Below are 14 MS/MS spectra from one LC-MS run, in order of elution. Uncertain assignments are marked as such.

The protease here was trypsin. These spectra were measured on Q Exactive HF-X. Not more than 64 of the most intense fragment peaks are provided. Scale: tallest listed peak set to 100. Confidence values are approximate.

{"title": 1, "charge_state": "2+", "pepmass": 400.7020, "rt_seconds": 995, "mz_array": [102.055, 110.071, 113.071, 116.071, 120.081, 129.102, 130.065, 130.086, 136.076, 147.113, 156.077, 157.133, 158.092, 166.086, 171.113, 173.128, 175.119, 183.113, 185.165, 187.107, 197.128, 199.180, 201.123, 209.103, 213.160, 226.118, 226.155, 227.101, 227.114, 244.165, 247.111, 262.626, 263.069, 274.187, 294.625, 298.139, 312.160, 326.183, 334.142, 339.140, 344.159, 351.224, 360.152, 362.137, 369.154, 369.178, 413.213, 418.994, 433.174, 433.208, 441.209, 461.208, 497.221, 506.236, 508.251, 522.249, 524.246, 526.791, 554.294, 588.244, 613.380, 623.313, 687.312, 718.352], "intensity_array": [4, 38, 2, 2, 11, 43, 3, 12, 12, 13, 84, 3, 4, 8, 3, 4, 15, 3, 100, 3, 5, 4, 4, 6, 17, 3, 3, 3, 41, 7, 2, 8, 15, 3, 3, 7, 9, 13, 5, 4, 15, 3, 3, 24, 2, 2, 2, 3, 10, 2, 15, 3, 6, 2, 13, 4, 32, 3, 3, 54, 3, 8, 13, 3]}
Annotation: 156.077 [y1 +H], 227.114 [y2 +A], 326.183 [y3 +V], 441.209 [y4 +D], 588.244 [y5 +M(ox)], 294.625 [y5++], 687.312 [y6 +V], 344.159 [y6++], 213.160 [b2 +LV], 209.103 [y2-H2O], 524.246 [y5-CH4SO], 262.626 [y5-CH4SO++], 623.313 [y6-CH4SO], 312.160 [y6-CH4SO++], 185.165 [a2], 171.113 [int(VA)], 247.111 [int(VM(ox))], 263.069 [int(M(ox)D)], 362.137 [int(VM(ox)D)], 433.174 [int(M(ox)DVA)], 461.208 [int(VM(ox)DV)], 110.071 [immonium H]
Match: LVM(ox)DVAH - 99%
Modified residues: oxidation on M3; Formula: C34H57N9O11S; Bond coverage: 6 of 6; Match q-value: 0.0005; Termini: one end was not made by the enzyme; Order not shown by the fragments: none

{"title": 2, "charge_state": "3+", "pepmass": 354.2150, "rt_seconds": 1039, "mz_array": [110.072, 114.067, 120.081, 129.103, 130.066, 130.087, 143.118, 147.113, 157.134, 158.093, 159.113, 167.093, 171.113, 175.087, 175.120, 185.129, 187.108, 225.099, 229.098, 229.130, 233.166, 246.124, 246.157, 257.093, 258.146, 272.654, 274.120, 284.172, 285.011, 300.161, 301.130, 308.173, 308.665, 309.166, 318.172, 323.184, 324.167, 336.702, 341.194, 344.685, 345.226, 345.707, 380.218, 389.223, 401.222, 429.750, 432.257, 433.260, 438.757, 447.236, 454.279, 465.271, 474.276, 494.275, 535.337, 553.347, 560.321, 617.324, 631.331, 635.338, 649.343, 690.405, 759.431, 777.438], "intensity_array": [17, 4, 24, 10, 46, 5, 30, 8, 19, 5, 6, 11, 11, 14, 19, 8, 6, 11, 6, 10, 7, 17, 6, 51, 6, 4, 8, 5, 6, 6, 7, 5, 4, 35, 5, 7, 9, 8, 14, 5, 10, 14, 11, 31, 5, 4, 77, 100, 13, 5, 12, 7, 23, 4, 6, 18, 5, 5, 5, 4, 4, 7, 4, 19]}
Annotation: 147.113 [y1 +K], 341.194 [y2 +H(cam)], 454.279 [y3 +I], 553.347 [y4 +V], 690.405 [y5 +H], 345.707 [y5++], 777.438 [y6 +S], 389.223 [y6++], 438.757 [y7++ +V], 474.276 [y8++ +A], 185.129 [b2 +LA], 129.103 [y1-H2O], 130.087 [y1-NH3], 323.184 [y2-H2O], 324.167 [y2-NH3], 535.337 [y4-H2O], 759.431 [y6-H2O], 380.218 [y6-H2O++], 429.750 [y7-H2O++], 465.271 [y8-H2O++], 157.134 [a2], 258.146 [int(AVS)], 110.072 [immonium H]
Match: LAVSHVIH(cam)K - 75%

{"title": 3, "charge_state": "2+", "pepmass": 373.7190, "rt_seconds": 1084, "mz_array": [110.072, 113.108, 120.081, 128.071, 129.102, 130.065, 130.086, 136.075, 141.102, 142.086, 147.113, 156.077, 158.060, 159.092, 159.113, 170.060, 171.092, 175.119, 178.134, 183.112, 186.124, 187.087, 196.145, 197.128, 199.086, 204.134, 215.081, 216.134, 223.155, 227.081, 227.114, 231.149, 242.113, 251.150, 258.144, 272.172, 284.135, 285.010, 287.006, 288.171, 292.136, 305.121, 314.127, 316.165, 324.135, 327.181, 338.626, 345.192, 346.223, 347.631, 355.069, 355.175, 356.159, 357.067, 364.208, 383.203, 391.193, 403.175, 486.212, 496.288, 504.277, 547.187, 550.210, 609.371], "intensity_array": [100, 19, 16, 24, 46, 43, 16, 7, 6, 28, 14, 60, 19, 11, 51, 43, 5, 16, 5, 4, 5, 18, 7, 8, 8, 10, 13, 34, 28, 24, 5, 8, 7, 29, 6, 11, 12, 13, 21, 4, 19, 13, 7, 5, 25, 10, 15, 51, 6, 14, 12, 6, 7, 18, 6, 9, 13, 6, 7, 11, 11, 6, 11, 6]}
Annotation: 156.077 [y1 +H], 227.114 [y2 +A], 284.135 [y3 +G], 383.203 [y4 +V], 496.288 [y5 +L], 609.371 [y6 +L], 251.150 [b2 +HL], 346.223 [b3-H2O], 223.155 [a2], 110.072 [immonium H]
Match: HLLVGAH - 99%
Modified residues: none; Formula: C34H55N11O8; Bond coverage: 6 of 6; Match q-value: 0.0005; Termini: one end was not made by the enzyme; Order not shown by the fragments: none

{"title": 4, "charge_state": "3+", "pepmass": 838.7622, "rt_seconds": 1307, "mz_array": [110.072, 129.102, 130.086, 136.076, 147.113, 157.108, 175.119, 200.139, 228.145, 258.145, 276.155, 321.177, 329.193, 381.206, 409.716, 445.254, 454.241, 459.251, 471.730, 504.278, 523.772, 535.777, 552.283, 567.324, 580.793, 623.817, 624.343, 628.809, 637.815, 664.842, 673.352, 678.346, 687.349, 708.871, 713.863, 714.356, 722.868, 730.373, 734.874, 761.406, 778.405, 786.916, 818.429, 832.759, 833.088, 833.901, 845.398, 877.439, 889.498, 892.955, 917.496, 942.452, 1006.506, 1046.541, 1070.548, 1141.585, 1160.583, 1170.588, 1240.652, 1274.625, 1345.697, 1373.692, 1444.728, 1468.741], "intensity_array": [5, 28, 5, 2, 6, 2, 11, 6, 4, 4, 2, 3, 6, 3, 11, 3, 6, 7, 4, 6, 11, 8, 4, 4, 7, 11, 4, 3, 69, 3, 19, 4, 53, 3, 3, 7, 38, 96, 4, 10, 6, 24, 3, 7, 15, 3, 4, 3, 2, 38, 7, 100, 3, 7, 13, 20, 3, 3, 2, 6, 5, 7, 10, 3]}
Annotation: 175.119 [y1 +R], 504.278 [y4 +VTE], 730.373 [y6 +PE], 845.398 [y7 +D], 942.452 [y8 +P], 471.730 [y8++], 1070.548 [y9 +K], 535.777 [y9++], 1141.585 [y10 +A], 1240.652 [y11 +V], 1468.741 [y14 +GGN], 734.874 [y14++], 877.439 [y17++ +GVE], 228.145 [b2 +RA], 454.241 [b4 +PE], 567.324 [b5 +L], 624.343 [b6 +G], 761.406 [b7 +H], 381.206 [b7++], 818.429 [b8 +G], 409.716 [b8++], 917.496 [b9 +V], 459.251 [b9++], 1046.541 [b10 +E], 523.772 [b10++], 552.283 [b11++ +G], 1160.583 [b12 +G], 580.793 [b12++], 1274.625 [b13 +N], 637.815 [b13++], 1373.692 [b14 +V], 687.349 [b14++], 1444.728 [b15 +A], 722.868 [b15++], 786.916 [b16++ +K], 892.955 [b18++ +PD], 1170.588 [b23++], 157.108 [y1-H2O], 628.809 [b13-H2O++], 678.346 [b14-H2O++], 713.863 [b15-H2O++], 714.356 [b15-NH3++], 778.405 [b16-NH3++], 889.498 [a9], 1345.697 [a14], 832.759 [prec-H2O+++], 833.088 [prec-NH3+++], 200.139 [int(AK)], 110.072 [immonium H]
Match: RAPELGHGVEGGNVAKPDPEVTER - 99%
Modified residues: none; Formula: C106H172N34O37; Bond coverage: 18 of 23; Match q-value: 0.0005; Termini: one end was not made by the enzyme; Order not shown by the fragments: R1-A2, P3-E4, P19-E20, V21-E23

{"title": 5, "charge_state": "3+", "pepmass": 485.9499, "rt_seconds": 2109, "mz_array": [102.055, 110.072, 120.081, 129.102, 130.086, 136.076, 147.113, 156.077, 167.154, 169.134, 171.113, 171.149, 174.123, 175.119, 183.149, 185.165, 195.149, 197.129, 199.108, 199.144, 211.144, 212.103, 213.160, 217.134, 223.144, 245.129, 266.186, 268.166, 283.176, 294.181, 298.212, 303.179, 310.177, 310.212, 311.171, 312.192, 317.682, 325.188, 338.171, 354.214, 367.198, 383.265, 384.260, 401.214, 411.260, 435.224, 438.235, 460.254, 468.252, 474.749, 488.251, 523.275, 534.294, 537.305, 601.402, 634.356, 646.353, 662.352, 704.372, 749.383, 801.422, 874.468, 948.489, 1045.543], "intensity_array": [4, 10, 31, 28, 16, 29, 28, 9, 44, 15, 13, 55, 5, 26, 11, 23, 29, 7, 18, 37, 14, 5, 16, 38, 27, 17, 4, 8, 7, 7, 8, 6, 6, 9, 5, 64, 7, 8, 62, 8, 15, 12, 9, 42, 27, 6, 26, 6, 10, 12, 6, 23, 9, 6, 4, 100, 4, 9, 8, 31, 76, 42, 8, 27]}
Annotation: 175.119 [y1 +R], 303.179 [y2 +Q], 704.372 [y5 +SK(cam)E], 801.422 [y6 +P], 401.214 [y6++], 948.489 [y7 +F], 474.749 [y7++], 1045.543 [y8 +P], 523.275 [y8++], 199.144 [b2 +VV], 298.212 [b3 +V], 171.149 [a2], 310.212 [int(VLP)], 102.055 [immonium E], 120.081 [immonium F]
Match: VVVLPFPSK(cam)EQR - 65% / VVVLPFPSKE(cam)QR - 5%

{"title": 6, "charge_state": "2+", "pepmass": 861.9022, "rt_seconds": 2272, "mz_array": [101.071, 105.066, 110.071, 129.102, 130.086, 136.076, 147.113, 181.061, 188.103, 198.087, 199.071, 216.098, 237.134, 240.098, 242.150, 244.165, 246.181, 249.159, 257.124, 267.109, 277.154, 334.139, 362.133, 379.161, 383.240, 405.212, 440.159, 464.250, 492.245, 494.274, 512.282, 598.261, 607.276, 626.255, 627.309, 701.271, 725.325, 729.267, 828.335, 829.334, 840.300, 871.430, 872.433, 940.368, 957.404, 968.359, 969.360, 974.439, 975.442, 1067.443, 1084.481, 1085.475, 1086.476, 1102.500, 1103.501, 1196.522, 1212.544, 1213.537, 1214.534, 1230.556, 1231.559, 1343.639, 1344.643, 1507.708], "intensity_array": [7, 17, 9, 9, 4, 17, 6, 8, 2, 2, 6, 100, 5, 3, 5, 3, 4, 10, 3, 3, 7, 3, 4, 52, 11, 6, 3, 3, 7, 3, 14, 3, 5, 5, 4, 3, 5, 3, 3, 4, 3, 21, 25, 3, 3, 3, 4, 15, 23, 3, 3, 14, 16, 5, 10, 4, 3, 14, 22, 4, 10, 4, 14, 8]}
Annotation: 147.113 [y1 +K], 1231.559 [y9], 1344.643 [y10 +L], 1507.708 [y11 +Y], 216.098 [b2 +QS], 379.161 [b3 +Y], 492.245 [b4 +L], 129.102 [y1-H2O], 130.086 [y1-NH3], 1214.534 [y9-NH3], 607.276 [y9-H2O++], 198.087 [b2-H2O], 199.071 [b2-NH3], 362.133 [b3-NH3], 101.071 [a1], 188.103 [a2], 464.250 [a4], 249.159 [int(YL-CO)], 277.154 [int(YL)], 136.076 [immonium Y]
Match: QSYLYIDWTENYK - 55%

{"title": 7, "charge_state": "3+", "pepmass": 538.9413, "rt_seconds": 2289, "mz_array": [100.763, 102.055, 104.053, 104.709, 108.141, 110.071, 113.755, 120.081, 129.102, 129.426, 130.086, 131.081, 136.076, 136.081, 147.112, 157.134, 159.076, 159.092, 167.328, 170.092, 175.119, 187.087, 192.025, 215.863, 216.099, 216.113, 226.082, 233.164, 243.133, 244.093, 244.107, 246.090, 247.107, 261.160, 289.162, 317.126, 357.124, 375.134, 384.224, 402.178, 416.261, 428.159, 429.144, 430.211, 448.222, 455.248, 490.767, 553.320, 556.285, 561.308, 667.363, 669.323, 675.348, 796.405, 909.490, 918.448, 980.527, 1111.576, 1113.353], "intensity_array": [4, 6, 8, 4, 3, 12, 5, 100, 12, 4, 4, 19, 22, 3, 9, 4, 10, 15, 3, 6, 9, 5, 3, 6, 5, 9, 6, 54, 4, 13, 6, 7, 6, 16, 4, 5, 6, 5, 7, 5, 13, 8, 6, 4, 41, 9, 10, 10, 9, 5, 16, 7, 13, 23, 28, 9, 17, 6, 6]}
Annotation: 175.119 [y1 +R], 416.261 [y4 +GLA], 553.320 [y5 +H], 667.363 [y6 +N], 796.405 [y7 +E], 909.490 [y8 +L], 455.248 [y8++], 980.527 [y9 +A], 490.767 [y9++], 1111.576 [y10 +M], 556.285 [y10++], 261.160 [b2 +FL], 669.323 [y12-NH3++], 233.164 [a2], 216.099 [int(EN-CO)], 226.082 [int(EN-H2O)], 243.133 [int(LE)], 244.093 [int(EN)], 246.090 [int(NM)], 317.126 [int(NMA)], 357.124 [int(ENM-H2O)], 375.134 [int(ENM)], 430.211 [int(NMAL)], 102.055 [immonium E], 104.053 [immonium M], 110.071 [immonium H], 120.081 [immonium F]
Match: FLENMALENHGLAR - 99%
Modified residues: none; Formula: C70H111N21O21S; Bond coverage: 9 of 13; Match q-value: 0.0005; Termini: one end was not made by the enzyme; Order not shown by the fragments: F1-L2, E3-N4, G11-A13

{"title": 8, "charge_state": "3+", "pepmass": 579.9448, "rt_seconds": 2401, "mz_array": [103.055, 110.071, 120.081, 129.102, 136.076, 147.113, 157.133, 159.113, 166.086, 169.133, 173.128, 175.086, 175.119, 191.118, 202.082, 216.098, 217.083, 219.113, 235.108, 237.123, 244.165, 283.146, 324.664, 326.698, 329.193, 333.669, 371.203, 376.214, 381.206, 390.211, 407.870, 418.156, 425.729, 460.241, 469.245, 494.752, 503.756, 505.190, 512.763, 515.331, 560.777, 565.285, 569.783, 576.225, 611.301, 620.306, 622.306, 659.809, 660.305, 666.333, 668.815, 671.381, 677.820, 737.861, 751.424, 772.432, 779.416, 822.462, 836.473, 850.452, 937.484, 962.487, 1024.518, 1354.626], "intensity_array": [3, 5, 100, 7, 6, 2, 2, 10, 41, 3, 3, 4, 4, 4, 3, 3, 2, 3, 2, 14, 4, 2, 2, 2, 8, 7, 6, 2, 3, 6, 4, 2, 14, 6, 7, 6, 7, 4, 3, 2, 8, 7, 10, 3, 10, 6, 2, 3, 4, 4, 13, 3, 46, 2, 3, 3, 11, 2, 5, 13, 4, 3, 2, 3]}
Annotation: 166.086 [y1 +F], 237.123 [y2 +A], 371.203 [b3 +RVD], 565.285 [b5 +GH], 283.146 [b5++], 666.333 [b6 +T], 333.669 [b6++], 779.416 [b7 +L], 390.211 [b7++], 850.452 [b8 +A], 425.729 [b8++], 937.484 [b9 +S], 469.245 [b9++], 1024.518 [b10 +S], 512.763 [b10++], 569.783 [b11++ +N], 620.306 [b12++ +T], 1354.626 [b13 +D], 677.820 [b13++], 219.113 [y2-H2O], 120.081 [b2-NH3++], 324.664 [b6-H2O++], 381.206 [b7-H2O++], 460.241 [b9-H2O++], 503.756 [b10-H2O++], 560.777 [b11-H2O++], 611.301 [b12-H2O++], 668.815 [b13-H2O++], 751.424 [a7], 822.462 [a8], 202.082 [int(SN)], 216.098 [int(NT)], 217.083 [int(TD)], 418.156 [int(SNTD)], 110.071 [immonium H]
Match: RVDGHTLASSNTDFAF - 99%
Modified residues: none; Formula: C75H112N22O26; Bond coverage: 12 of 15; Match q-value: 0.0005; Termini: one end was not made by the enzyme; Order not shown by the fragments: R1-D3, G4-H5

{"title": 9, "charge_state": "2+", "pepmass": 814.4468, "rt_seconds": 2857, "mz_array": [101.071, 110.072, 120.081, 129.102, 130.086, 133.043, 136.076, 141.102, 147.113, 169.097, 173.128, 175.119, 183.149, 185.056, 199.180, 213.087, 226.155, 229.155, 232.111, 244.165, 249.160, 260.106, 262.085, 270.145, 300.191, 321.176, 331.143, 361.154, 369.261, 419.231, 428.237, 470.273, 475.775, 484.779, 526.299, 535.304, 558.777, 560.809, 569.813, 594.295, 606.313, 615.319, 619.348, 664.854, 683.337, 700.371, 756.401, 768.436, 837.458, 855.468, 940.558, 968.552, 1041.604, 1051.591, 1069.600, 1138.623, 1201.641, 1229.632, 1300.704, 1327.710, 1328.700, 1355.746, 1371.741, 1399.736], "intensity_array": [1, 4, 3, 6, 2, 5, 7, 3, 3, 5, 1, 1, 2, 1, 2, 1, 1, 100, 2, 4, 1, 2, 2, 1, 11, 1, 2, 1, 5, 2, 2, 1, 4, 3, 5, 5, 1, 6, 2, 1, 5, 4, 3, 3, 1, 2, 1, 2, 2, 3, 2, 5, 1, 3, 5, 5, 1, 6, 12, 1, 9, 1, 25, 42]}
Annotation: 229.155 [y2 +PL], 300.191 [y3 +A], 369.261 [b3 +VLR], 768.436 [b8], 855.468 [b9 +S], 428.237 [b9++], 968.552 [b10 +L], 484.779 [b10++], 1069.600 [b11 +T], 535.304 [b11++], 1229.632 [b12 +C(cam)], 615.319 [b12++], 1328.700 [b13 +V], 664.854 [b13++], 1399.736 [b14 +A], 700.371 [b14++], 756.401 [y15-NH3++], 837.458 [b9-H2O], 419.231 [b9-H2O++], 475.775 [b10-H2O++], 1051.591 [b11-H2O], 526.299 [b11-H2O++], 606.313 [b12-H2O++], 940.558 [a10], 1041.604 [a11], 1201.641 [a12], 1300.704 [a13], 1371.741 [a14], 141.102 [int(AP-CO)], 169.097 [int(AP)], 232.111 [int(C(cam)V-CO)], 260.106 [int(C(cam)V)], 262.085 [int(TC(cam))], 331.143 [int(C(cam)VA)], 361.154 [int(TC(cam)V)], 133.043 [immonium C(cam)]
Match: VLRPGSSASLTC(cam)VAPL - 99%
Modified residues: carbamidomethylation on C12; Formula: C70H122N20O22S; Bond coverage: 8 of 15; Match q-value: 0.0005; Termini: one end was not made by the enzyme; Order not shown by the fragments: V1-R3, P4-A8, P15-L16

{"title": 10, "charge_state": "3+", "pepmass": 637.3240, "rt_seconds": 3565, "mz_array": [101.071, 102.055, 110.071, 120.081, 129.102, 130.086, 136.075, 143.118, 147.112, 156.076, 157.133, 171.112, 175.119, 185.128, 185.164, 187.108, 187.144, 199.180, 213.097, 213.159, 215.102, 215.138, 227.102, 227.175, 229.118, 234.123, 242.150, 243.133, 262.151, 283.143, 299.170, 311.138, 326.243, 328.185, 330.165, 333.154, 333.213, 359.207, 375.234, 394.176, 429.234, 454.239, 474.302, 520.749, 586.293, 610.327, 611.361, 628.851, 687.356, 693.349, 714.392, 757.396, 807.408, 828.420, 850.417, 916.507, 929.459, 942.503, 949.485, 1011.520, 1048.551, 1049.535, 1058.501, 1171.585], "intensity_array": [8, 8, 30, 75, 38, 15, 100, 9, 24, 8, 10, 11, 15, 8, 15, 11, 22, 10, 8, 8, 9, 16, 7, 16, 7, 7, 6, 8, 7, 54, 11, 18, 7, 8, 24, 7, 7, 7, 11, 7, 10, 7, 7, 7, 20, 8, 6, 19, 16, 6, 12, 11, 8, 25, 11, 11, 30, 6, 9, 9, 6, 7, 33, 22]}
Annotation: 175.119 [y1 +R], 262.151 [y2 +S], 375.234 [y3 +L], 474.302 [y4 +V], 611.361 [y5 +H], 828.420 [y7 +GC(cam)], 929.459 [y8 +T], 1058.501 [y9 +E], 1171.585 [y10 +L], 586.293 [y10++], 693.349 [y12++ +DV], 311.138 [b2 +YF], 520.749 [y9-H2O++], 394.176 [b3-H2O], 283.143 [a2], 185.164 [int(VL-CO)], 187.108 [int(DV-CO)], 187.144 [int(TL-CO)], 213.159 [int(VL)], 215.102 [int(DV)], 215.138 [int(TL)], 229.118 [int(LD)], 243.133 [int(LE)], 328.185 [int(LDV)], 330.165 [int(TLD)], 429.234 [int(TLDV)], 102.055 [immonium E], 110.071 [immonium H], 120.081 [immonium F], 136.075 [immonium Y]
Match: YFTLDVLETGC(cam)HVLSR - 99%
Modified residues: carbamidomethylation on C11; Formula: C85H132N22O26S; Bond coverage: 11 of 15; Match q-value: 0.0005; Termini: one end was not made by the enzyme; Order not shown by the fragments: Y1-F2, T3-L4, D5-V6, G10-C11

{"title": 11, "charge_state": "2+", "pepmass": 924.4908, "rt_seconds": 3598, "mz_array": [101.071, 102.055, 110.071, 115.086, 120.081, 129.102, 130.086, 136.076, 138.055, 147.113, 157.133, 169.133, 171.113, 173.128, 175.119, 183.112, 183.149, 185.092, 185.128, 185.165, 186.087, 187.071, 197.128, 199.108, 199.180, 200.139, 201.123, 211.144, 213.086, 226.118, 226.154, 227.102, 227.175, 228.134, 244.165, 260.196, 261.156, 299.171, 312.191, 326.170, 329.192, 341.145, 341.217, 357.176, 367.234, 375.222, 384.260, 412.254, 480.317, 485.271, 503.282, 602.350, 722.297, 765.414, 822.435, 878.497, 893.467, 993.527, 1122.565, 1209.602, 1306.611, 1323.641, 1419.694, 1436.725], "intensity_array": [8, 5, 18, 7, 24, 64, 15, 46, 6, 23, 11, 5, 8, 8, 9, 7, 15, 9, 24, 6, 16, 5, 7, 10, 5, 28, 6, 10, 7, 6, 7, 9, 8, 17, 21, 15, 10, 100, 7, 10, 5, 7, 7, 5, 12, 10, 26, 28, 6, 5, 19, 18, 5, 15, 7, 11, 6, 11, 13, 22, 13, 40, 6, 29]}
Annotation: 147.113 [y1 +K], 260.196 [y2 +L], 375.222 [y3 +D], 503.282 [y4 +Q], 602.350 [y5 +V], 765.414 [y6 +Y], 878.497 [y7 +L], 993.527 [y8 +D], 1122.565 [y9 +E], 1209.602 [y10 +S], 1323.641 [y11 +N], 1436.725 [y12 +L], 185.128 [b2 +IA], 299.171 [b3 +N], 412.254 [b4 +I], 129.102 [y1-H2O], 130.086 [y1-NH3], 485.271 [y4-H2O], 1306.611 [y11-NH3], 1419.694 [y12-NH3], 157.133 [a2], 384.260 [a4], 186.087 [int(AN)], 199.180 [int(IL-CO)], 200.139 [int(NI-CO)], 227.175 [int(IL)], 228.134 [int(NI)], 341.217 [int(NIL)], 357.176 [int(QDL)], 101.071 [immonium Q], 102.055 [immonium E], 136.076 [immonium Y]
Match: IANILNSEDLYVQDLK - 99%
Modified residues: none; Formula: C82H134N20O28; Bond coverage: 14 of 15; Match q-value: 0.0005; Termini: one end was not made by the enzyme; Order not shown by the fragments: I1-A2

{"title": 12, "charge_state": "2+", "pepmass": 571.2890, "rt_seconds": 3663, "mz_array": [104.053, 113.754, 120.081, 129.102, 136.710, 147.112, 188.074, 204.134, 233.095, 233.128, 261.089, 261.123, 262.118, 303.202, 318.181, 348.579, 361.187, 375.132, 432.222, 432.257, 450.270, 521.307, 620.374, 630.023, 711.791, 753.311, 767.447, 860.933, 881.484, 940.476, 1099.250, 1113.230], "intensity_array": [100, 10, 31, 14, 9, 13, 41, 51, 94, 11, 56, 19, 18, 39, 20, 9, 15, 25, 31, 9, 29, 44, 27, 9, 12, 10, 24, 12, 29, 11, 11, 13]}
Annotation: 147.112 [y1 +K], 204.134 [y2 +G], 303.202 [y3 +V], 450.270 [y4 +F], 521.307 [y5 +A], 620.374 [y6 +V], 767.447 [y7 +F], 881.484 [y8 +N], 261.089 [b2 +ME], 375.132 [b3 +N], 129.102 [y1-H2O], 432.257 [y4-H2O], 233.095 [a2], 262.118 [int(NF)], 318.181 [int(FVA)], 361.187 [int(NFV)], 432.222 [int(NFVA)], 104.053 [immonium M], 120.081 [immonium F]
Match: MENFVAFVGK - 99%
Modified residues: none; Formula: C53H80N12O14S; Bond coverage: 8 of 9; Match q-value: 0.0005; Termini: one end was not made by the enzyme; Order not shown by the fragments: M1-E2

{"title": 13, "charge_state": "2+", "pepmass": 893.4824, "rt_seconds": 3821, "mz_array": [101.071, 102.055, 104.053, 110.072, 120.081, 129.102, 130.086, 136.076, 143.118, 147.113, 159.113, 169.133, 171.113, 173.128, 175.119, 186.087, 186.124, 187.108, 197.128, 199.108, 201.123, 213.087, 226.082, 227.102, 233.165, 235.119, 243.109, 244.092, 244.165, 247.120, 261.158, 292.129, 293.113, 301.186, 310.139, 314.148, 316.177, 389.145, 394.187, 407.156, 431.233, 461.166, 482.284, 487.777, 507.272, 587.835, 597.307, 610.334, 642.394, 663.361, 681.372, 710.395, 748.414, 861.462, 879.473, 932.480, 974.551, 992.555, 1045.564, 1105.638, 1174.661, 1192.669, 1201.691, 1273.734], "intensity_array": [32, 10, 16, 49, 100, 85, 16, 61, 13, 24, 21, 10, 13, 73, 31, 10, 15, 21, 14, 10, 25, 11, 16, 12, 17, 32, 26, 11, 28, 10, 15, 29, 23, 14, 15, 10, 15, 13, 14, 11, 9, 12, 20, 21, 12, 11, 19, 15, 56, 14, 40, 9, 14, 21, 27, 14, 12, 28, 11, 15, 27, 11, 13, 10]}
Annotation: 310.139 [y2 +QY], 235.119 [b2 +HP], 610.334 [b5 +VLY], 681.372 [b6 +A], 879.473 [b8 +PT], 992.555 [b9 +I], 1105.638 [b10 +L], 1192.669 [b11 +S], 292.129 [y2-H2O], 293.113 [y2-NH3], 407.156 [y3-NH3], 316.177 [b3-H2O], 663.361 [b6-H2O], 861.462 [b8-H2O], 431.233 [b8-H2O++], 974.551 [b9-H2O], 487.777 [b9-H2O++], 1174.661 [b11-H2O], 587.835 [b11-H2O++], 1273.734 [b12-H2O], 314.148 [int(ANQ)], 101.071 [immonium Q], 110.072 [immonium H], 136.076 [immonium Y]
Match: HPVLYAPTILSVANQY - 99%
Modified residues: none; Formula: C84H128N20O23; Bond coverage: 8 of 15; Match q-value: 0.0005; Termini: one end was not made by the enzyme; Order not shown by the fragments: H1-P2, V3-Y5, P7-T8, V12-N14, Q15-Y16

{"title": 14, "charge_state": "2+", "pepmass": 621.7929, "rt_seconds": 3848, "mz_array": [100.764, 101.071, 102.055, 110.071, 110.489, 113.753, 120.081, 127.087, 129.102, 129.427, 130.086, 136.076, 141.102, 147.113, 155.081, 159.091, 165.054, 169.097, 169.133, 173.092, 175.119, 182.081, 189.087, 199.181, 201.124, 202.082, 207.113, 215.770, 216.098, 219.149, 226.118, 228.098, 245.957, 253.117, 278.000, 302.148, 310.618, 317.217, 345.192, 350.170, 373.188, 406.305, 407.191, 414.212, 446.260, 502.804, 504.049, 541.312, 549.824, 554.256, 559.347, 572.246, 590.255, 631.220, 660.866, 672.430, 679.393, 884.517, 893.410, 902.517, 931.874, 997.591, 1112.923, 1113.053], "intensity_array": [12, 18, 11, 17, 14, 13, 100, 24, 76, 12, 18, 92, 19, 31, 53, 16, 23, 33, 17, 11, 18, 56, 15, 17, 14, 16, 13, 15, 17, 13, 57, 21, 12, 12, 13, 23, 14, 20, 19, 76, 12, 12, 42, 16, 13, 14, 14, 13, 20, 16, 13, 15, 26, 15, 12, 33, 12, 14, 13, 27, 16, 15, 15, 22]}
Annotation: 182.081 [y1 +Y], 253.117 [y2 +A], 350.170 [y3 +P], 407.191 [y4 +G], 554.256 [y5 +F], 189.087 [b2 +TS], 590.255 [b5 +SQW], 893.410 [b8 +VFG], 572.246 [b5-H2O], 226.118 [int(GPA)], 302.148 [int(FGP)], 373.188 [int(FGPA)], 414.212 [int(QWV)], 101.071 [immonium Q], 120.081 [immonium F], 136.076 [immonium Y], 159.091 [immonium W]
Match: TSSQWVFGPAY - 99%
Modified residues: none; Formula: C59H79N13O17; Bond coverage: 7 of 10; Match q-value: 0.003; Termini: one end was not made by the enzyme; Order not shown by the fragments: T1-S2, S3-W5